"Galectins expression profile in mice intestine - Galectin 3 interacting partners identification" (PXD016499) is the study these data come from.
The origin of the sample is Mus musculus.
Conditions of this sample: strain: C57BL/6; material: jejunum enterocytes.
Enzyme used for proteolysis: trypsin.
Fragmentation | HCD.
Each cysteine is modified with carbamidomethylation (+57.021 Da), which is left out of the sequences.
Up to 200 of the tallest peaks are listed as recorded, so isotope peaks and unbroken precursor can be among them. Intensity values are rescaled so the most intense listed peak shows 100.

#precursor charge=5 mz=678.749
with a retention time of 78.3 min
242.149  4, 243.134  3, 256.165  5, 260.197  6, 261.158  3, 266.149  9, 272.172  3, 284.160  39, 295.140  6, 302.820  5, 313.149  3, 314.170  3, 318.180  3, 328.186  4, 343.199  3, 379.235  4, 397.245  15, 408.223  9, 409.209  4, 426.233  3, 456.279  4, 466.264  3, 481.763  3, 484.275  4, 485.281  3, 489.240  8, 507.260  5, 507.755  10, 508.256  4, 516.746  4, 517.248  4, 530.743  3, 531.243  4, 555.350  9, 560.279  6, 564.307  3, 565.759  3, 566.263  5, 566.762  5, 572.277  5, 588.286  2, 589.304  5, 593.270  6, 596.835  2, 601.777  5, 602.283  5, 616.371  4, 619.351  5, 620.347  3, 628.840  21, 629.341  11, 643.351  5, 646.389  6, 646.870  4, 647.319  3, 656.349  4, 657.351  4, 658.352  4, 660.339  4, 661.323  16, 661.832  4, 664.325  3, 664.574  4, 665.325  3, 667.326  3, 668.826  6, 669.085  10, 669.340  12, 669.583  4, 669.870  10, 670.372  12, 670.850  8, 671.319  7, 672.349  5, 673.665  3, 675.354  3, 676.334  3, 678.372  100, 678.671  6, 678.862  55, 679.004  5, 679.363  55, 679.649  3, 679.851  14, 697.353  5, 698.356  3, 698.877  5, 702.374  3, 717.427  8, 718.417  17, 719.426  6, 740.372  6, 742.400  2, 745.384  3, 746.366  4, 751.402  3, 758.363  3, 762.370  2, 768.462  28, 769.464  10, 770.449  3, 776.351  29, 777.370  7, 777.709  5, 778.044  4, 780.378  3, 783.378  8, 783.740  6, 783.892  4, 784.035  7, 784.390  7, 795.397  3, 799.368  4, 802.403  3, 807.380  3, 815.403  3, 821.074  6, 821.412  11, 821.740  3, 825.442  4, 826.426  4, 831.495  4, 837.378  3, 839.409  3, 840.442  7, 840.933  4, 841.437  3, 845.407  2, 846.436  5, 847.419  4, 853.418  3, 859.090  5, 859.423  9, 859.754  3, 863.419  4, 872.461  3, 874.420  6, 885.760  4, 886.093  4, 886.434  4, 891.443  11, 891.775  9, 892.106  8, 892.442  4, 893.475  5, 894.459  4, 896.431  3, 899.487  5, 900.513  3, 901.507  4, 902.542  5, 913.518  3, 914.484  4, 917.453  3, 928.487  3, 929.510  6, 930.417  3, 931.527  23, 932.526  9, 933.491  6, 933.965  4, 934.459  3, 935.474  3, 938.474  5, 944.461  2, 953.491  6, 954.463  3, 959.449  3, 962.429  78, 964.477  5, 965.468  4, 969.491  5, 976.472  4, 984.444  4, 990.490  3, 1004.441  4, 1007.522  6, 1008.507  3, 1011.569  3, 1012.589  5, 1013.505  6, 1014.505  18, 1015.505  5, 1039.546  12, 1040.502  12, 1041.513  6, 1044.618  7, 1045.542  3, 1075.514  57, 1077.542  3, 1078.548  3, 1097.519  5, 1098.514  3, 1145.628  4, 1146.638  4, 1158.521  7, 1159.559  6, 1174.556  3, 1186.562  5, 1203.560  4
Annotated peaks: 718.417 (b6); 891.443 (y22^3+); 821.412 (y20^3+ isotope); 555.350 (b5); 891.775 (y22^3+ isotope); 859.423 (y21^3+ isotope); 783.378 (y19^3+); 892.106 (y22^3+ 2nd isotope); 784.390 (y13^2+ isotope); 840.442 (y14^2+); 260.197 (y2); 933.491 (y15^2+); 821.074 (y20^3+); 719.426 (b6 isotope); 929.510 (b8); 859.090 (y21^3+); 697.353 (y17^3+); 783.892 (y13^2+); 892.442 (y22^3+ 3rd isotope); 847.419 (b14-NH3^2+); 456.279 (b4); 821.740 (y20^3+ 2nd isotope); 1174.556 (y19^2+); 481.763 (y7^2+); 990.490 (b17-H2O^2+); 859.754 (y21^3+ 2nd isotope); 343.199 (b3)
Hits:
1) VKDIVYPNIEESHWLSSLESTHWLEHIK, 90%
PTMs: none; Molecular formula: C156H233N39O46; Intensity explained: 12%; Bond coverage: 13 of 27; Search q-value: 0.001; Measured neutral mass: 3388.709 Da; Order taken from the database: V1-D3, S12-H13, S16-T21, H22-H26, I27-K28